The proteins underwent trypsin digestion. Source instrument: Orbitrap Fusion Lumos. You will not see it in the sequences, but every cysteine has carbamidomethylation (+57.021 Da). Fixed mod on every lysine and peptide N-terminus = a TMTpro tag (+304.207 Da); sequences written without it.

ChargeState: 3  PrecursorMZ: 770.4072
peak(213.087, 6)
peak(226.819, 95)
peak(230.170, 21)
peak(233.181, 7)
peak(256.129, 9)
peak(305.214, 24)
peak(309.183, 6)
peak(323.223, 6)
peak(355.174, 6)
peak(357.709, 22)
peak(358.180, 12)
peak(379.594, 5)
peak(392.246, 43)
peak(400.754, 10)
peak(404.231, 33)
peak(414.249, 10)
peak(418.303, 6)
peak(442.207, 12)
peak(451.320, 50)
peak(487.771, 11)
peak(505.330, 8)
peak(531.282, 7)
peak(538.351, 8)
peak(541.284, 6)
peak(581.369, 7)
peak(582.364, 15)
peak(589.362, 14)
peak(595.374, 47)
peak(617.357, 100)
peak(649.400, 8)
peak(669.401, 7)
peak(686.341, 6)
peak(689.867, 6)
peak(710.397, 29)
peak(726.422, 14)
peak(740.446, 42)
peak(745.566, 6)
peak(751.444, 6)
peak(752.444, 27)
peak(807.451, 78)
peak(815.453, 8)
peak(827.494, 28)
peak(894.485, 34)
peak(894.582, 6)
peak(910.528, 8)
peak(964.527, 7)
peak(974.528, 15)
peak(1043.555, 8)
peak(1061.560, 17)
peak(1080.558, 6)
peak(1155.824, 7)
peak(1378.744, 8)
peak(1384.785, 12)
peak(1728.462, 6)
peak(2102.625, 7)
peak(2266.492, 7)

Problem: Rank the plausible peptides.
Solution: SPQPLM[Oxidation]SPAWSPDGSK [very strong, 99%]

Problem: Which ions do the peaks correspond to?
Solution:
451.32,y1
538.35,y2
595.37,y3
710.40,y4
807.45,y5
404.23,y5 2+
894.49,y6
1080.56,y7
392.25,b1
617.36,b3
827.49,b5
974.53,b6
1061.56,b7
910.53,b6-CH4SO
1043.56,b7-H2O
589.36,a3
213.09,PD internal
256.13,SPA internal
355.17,PAW internal
358.18,PLM[Oxidation] internal
442.21,SPAW internal
305.21,intact tag

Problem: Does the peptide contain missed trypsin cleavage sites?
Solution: Missed cleavages: none.

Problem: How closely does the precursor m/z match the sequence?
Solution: Since the calculated m/z is 770.4079, the error works out to -0.9 ppm.